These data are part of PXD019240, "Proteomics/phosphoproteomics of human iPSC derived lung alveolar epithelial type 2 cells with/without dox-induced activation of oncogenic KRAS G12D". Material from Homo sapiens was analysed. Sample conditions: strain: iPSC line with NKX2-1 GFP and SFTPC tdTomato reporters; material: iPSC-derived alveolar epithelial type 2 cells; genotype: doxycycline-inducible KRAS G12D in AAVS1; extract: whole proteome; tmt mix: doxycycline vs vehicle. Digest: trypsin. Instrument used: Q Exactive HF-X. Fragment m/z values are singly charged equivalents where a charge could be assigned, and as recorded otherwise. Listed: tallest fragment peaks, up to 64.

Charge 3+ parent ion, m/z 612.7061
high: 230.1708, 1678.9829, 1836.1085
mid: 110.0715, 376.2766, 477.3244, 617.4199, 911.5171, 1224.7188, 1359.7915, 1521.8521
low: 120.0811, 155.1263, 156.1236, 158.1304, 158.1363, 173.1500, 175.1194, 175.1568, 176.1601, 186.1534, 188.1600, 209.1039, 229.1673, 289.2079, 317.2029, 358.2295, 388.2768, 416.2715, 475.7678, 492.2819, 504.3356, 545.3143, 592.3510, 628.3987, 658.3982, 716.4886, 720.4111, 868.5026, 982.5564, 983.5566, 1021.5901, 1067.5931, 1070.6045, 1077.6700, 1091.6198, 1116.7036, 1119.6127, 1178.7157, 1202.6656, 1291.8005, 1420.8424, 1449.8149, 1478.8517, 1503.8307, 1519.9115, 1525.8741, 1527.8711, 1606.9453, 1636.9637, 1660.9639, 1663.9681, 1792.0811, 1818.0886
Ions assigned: 376.2766 is y1 +K(tmt), 477.3244 is y2 +T, 592.3510 is y3 +D, 720.4111 is y4 +Q, 1077.6700 is y5 +K(tmt), 1178.7157 is y6 +T, 1291.8005 is y7 +I, 1420.8424 is y8 +E, 1519.9115 is y9 +V, 317.2029 is b1 +(tmt)-S, 416.2715 is b2 +V, 545.3143 is b3 +E, 658.3982 is b4 +I, 1116.7036 is b6 +TK(tmt), 1359.7915 is b8 +QD, 289.2079 is a1, 388.2768 is a2, 1836.1085 is prec, 230.1708 is tag ion
Plausible peptides:
1. (tmt)-SVEITK(tmt)QDTK(tmt): secure
Modifications: a TMT 6/10/11-plex tag on the N-terminus, a TMT 6/10/11-plex tag on K6 and a TMT 6/10/11-plex tag on K10 | Calculated mass: 1835.0973 Da | Precursor error: -0.4 ppm | Share of listed intensity explained: 46% | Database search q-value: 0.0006 | Protein's organism: Homo sapiens